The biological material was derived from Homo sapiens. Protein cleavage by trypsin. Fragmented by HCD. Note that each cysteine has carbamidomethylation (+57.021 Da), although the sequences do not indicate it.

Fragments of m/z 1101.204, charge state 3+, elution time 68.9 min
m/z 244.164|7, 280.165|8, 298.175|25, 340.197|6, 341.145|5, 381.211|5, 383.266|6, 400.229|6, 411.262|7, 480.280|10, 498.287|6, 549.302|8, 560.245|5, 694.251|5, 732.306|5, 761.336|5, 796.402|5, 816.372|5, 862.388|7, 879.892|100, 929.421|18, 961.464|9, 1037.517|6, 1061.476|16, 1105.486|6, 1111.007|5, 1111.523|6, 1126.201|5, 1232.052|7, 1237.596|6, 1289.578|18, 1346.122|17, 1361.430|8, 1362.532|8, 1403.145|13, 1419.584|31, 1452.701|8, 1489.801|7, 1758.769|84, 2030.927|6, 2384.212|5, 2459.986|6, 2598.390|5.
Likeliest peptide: LSPTVILDNQVTYVPGGKGPCGWTGGSCPQR, probability 90%
Modifications: only the fixed ones; Chemical formula: C143H225N41O45S2; Calculated mass: 3300.6020 Da; Matched intensity: 72%; Protein's organism: Homo sapiens; Order not shown by the fragments: L1-P3, T4-V5, N9-Q10, T12-Y13, P15-K18, G19-C21, G22-W23, G25-C28, P29-R31
Peak labels:
280.165: b(3)-H2O
298.175: b(3)
340.197: PGGK internal
381.211: b(4)-H2O
400.229: y(3)
411.262: PTVI internal
480.280: b(5)-H2O
498.287: b(5)
761.336: y(7)
862.388: y(8)
879.892: y(17)++
929.421: y(18)++
1061.476: y(20)++
1105.486: y(10)
1111.007: y(21)++
1232.052: y(23)++
1289.578: y(24)++
1346.122: y(25)++
1419.584: y(13)
1758.769: y(17)